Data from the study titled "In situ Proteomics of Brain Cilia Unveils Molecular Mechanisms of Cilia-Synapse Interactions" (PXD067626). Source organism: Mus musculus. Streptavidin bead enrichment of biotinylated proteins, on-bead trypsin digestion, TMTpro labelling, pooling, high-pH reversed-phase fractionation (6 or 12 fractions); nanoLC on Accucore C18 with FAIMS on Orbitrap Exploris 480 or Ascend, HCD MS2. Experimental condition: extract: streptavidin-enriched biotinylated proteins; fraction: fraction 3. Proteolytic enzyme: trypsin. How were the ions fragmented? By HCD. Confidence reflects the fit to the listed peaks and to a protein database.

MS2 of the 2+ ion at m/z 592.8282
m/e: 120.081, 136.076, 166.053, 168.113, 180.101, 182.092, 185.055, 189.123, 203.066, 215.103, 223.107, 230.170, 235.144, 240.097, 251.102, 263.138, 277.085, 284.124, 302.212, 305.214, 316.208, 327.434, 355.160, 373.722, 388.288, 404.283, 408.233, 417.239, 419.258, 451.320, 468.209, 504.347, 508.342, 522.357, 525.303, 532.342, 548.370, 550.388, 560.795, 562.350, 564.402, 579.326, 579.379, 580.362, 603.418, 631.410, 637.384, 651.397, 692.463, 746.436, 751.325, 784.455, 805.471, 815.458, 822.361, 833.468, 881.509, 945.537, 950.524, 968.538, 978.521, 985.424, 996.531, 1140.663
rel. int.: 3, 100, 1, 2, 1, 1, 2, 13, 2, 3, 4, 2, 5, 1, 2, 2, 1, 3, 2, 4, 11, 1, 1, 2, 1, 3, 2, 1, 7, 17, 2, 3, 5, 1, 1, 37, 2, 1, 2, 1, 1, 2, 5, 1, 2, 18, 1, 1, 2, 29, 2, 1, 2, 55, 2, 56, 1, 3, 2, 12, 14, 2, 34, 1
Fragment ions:
  189.123 y2 +VA
  419.258 b1 +(tmtpro)-N
  532.342 b2 +L
  631.410 b3 +V
  746.436 b4 +D
  833.468 b5 +S
  996.531 b6 +Y
  815.458 b5-H2O
  978.521 b6-H2O
  504.347 a2
  603.418 a3
  805.471 a5
  968.538 a6
  185.055 int. DS-H2O
  203.066 int. DS
  215.103 int. VD
  223.107 int. SY-CO
  235.144 int. YV-CO
  251.102 int. SY
  263.138 int. YV
  136.076 imm Y
  305.214 tag ion
First choice: (tmtpro)-NLVDSYVA (99%)
Elemental formula: C47[13C]7H86N10[15N]2O17
Precursor error: +0.8 ppm
Share of listed intensity explained: 80%
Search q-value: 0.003
From protein: Dynamin-2 (Dnm2, P39054)
Location: 658-665
Species: Mus musculus
Neutral mass: 1183.642 Da